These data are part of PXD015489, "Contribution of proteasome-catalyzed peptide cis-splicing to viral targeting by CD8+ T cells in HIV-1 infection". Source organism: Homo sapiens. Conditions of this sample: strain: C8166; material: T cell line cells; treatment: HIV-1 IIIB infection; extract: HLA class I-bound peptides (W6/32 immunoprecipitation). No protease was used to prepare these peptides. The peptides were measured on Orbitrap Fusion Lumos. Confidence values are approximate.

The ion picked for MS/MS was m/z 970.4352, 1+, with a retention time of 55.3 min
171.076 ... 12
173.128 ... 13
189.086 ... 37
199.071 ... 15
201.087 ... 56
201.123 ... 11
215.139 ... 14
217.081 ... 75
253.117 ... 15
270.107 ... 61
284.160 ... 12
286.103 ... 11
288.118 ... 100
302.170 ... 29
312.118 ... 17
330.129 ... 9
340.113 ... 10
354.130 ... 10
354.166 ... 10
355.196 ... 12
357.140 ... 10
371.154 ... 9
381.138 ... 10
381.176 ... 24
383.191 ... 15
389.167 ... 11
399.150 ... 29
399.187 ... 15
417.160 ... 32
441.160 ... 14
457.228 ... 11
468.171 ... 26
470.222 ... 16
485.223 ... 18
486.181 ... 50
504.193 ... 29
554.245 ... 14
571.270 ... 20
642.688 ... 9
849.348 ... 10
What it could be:
1. SEAESITSF	99%
Elemental formula: C41H63N9O18; Monoisotopic mass: 969.4291 Da; Error: -1.2 ppm; Intensity explained: 61%; Backbone bonds with an ion: 6 of 8; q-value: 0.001; Order taken from the database: S1-E2, S8-F9
Peaks accounted for: {"SI-CO internal": 173.13, "a2": 189.09, "EA internal": 201.09, "SI internal": 201.12, "IT internal": 215.14, "b2": 217.08, "y2": 253.12, "SIT-H2O internal": 284.16, "b3": 288.12, "SIT internal": 302.17, "EAE-H2O internal": 312.12, "EAE internal": 330.13, "y3": 354.17, "a4": 389.17, "b4-H2O": 399.15, "b4": 417.16, "b5-H2O": 486.18, "b5": 504.19}